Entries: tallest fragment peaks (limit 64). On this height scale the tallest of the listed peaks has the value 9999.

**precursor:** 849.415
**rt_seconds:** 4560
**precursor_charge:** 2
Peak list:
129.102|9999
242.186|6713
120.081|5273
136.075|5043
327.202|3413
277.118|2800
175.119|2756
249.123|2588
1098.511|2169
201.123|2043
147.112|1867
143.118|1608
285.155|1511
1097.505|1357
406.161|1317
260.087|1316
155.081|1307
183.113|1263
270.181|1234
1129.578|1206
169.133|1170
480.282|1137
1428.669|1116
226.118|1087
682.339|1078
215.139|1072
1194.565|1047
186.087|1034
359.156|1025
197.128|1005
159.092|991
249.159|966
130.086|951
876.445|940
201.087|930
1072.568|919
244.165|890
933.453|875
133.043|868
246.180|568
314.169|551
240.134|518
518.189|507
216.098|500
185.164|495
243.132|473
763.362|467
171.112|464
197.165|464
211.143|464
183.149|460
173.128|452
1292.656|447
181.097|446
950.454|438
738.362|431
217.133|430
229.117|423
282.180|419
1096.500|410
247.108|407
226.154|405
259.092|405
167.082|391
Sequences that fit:
#1 FEEYGPVIEC(cam)DIVK (strong, 90%)
PTMs: carbamidomethylation on C10; Elemental formula: C77H116N16O25S; Share of listed intensity explained: 40%; Cleavages seen: 7 of 13; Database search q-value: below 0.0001; Order not shown by the fragments: F1-E2, Y4-G5, P6-V7, E9-I12
Peak identities:
  120.081 imm F
  129.102 y1-H2O
  130.086 y1-NH3
  133.043 imm C(cam)
  136.075 imm Y
  147.112 y1
  246.180 y2
  249.123 a2
  277.118 b2
  406.161 b3
  518.189 IEC(cam)D internal
  763.362 y6
  876.445 y7
  1072.568 y9
  1292.656 y11

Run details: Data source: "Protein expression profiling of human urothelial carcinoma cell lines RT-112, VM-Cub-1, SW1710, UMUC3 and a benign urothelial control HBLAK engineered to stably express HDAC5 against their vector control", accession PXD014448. The sample is from Homo sapiens. Sample details: strain: UM-UC-3; material: cultured cells; genotype: HDAC5 overexpression (lentiviral); health: urothelial carcinoma; medium: DMEM GlutaMAX with 10% fetal calf serum. The protein sample was treated with trypsin for digestion. How were the spectra acquired? On Q Exactive, using HCD.